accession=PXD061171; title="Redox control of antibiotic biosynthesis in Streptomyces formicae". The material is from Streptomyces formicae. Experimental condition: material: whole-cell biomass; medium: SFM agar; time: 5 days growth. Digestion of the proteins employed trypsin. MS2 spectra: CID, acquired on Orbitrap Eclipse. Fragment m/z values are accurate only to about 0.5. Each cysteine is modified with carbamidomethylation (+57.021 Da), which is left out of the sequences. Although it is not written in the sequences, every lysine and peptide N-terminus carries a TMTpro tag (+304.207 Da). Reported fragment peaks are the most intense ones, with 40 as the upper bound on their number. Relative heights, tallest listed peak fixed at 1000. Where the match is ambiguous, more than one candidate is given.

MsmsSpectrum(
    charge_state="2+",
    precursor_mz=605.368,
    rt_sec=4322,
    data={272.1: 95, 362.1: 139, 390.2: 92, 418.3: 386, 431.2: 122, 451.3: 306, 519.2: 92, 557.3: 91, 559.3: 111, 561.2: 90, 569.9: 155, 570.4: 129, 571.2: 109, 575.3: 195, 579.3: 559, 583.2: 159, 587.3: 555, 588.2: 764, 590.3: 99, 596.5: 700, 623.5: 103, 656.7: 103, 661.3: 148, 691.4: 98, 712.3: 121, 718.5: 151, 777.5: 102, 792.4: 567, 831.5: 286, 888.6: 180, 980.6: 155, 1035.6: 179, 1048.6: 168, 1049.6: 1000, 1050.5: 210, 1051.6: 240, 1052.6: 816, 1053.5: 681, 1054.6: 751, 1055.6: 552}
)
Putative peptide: LTAAGIGFR [0.99]
Formula: C49[13C]7H93N13[15N]2O14
Organism: Streptomyces formicae
Precursor neutral mass: 1208.721 Da
Residues whose order the peaks leave open: none
Ions assigned: 691.4 y7+ | 792.4 y8+ | 418.3 b1+ | 519.2 b2+ | 590.3 b3+ | 661.3 b4+ | 718.5 b5+ | 831.5 b6+ | 888.6 b7+ | 1035.6 b8+ | 362.1 y3-NH3+ | 390.2 a1+ | 596.5 prec-H2O++